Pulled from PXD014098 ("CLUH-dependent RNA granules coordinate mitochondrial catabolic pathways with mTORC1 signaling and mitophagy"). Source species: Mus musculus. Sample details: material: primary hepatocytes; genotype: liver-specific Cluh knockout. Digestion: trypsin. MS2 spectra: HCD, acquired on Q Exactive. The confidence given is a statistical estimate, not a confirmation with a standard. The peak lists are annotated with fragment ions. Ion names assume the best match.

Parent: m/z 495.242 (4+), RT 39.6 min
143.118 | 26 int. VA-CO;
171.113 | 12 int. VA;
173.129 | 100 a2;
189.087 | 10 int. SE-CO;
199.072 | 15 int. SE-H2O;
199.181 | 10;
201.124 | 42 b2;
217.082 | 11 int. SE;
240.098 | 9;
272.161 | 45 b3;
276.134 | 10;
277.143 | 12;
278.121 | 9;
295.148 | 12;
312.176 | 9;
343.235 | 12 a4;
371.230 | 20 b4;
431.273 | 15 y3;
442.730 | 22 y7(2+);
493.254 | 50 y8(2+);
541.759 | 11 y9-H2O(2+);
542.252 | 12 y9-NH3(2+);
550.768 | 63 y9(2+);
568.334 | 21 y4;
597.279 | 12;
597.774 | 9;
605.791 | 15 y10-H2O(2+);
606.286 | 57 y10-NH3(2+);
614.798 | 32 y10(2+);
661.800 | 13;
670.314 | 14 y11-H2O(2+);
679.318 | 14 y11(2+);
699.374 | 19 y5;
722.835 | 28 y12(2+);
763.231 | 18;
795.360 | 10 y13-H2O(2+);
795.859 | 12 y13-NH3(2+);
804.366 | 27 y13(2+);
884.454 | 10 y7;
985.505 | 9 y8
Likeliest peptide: TVAVYSEQDTGQMHRQK
Est. probability: 99%
Could also be: none close
Modifications: none
Calculated monoisotopic mass: 1976.9374 Da
Explained intensity: 86%